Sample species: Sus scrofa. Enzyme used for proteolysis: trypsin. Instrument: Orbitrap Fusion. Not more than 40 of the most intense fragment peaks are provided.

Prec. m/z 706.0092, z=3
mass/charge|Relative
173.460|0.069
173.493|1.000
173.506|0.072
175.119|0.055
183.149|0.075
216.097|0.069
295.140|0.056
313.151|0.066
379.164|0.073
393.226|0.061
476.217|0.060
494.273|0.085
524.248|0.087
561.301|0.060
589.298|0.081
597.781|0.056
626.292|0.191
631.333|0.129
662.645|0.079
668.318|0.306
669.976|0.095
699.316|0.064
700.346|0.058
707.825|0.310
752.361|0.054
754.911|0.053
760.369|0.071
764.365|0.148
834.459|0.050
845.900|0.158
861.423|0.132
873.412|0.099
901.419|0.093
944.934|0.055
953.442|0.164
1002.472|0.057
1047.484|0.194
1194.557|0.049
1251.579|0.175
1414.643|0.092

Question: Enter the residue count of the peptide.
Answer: Residues: 18.

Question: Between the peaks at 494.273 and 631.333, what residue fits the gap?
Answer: The difference is 137.060, which corresponds to histidine (H), residue mass 137.059.

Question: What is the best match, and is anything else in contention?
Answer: LPSQYLYGFGETEHTAFR
Conf.: 99%
Alternative assignments: none found

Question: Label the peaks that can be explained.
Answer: 175.12 -> y1; 183.15 -> a2; 216.10 -> int. SQ; 295.14 -> int. PSQ-18; 313.15 -> int. PSQ; 379.16 -> int. SQY; 393.23 -> y3; 476.22 -> int. PSQY; 494.27 -> y4; 524.25 -> y9^2; 561.30 -> a5; 589.30 -> b5; 597.78 -> y10^2; 626.29 -> y11^2; 631.33 -> y5; 668.32 -> y17^3; 699.32 -> y12-17^2; 707.83 -> y12^2; 752.36 -> int. PSQYLY; 760.37 -> y6; 764.37 -> y13^2; 845.90 -> y14^2; 861.42 -> y7; 901.42 -> y15-17^2; 944.93 -> y16-17^2; 953.44 -> y16^2; 1047.48 -> y9; 1194.56 -> y10; 1251.58 -> y11; 1414.64 -> y12